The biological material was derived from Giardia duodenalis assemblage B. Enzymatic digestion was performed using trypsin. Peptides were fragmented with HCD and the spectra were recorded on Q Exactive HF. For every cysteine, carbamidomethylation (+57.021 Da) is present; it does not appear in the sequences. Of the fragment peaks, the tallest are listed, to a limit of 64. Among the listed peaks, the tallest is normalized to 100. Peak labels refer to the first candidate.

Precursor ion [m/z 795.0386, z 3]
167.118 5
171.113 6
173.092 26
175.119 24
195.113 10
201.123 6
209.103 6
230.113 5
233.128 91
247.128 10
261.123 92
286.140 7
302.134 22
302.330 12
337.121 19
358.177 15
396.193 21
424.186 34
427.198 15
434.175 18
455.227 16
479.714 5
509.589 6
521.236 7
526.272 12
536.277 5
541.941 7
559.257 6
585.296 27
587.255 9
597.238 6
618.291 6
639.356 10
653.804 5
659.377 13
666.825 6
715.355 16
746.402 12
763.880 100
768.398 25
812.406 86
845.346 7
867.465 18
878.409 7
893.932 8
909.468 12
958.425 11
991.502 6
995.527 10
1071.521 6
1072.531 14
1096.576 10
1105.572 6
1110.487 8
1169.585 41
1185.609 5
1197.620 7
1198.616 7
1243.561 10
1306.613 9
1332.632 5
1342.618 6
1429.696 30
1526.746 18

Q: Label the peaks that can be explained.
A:
ion	m/z
y12 2+	763.88
internal YP	261.12
internal YP-CO	233.13
y13 2+	812.41
y9	1169.59
internal YPY	424.19
y11	1429.70
y9 2+	585.30
y1	175.12
b2	337.12
y12	1526.75
b3	434.18
internal YPPP	455.23
y11 2+	715.36
internal YPP	358.18
y8	1072.53
y5	659.38
y6	746.40
y7	909.47
internal PP	195.11
y14 2+	893.93
internal PYYP	521.24
y10 2+	666.83
internal PYYPP	618.29
b4	597.24
internal PP-CO	167.12
y10	1332.63

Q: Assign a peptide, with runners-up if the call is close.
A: [Acetyl]-MYPYYPPPYPYYSPHHLR (99%)
Looks chimeric with: TAEVDALKNELTTQVELVHDR [z=3] - b2 173.09, b3 302.13, y4 526.27, y5 639.36, y6 768.40, y7 867.47, y8 995.53, y9 1096.58, y10 1197.62